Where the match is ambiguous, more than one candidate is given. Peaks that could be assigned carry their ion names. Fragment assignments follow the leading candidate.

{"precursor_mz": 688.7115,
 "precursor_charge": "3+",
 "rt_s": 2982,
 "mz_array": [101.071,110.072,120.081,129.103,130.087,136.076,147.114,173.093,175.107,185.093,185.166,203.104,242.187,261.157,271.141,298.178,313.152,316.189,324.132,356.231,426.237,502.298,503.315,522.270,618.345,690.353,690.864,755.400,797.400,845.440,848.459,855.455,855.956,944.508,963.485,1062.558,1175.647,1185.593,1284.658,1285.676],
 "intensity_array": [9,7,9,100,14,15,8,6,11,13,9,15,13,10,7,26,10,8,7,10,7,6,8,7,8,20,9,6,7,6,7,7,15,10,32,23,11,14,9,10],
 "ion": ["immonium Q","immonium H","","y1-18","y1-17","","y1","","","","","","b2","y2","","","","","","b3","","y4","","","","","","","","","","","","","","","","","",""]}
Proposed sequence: IKNPSQIVTTLDHDIQNK
Estimated confidence: 90%
Formula: C89H150N26O30
Error: +5.6 ppm
Intensity explained: 33%
Bonds covered: 5 of 17
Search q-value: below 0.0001
Organism: Saccharomyces cerevisiae
Observed mass: 2063.113 Da
Order taken from the database: I1-K2, P4-D14, I15-Q16

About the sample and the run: The sample under study is from Saccharomyces cerevisiae. Sample conditions: material: mitochondria; genotype: wild type; method: Orbitrap Exploris 480, DDA positive mode. The enzyme used for digestion was trypsin. Fragmentation by HCD.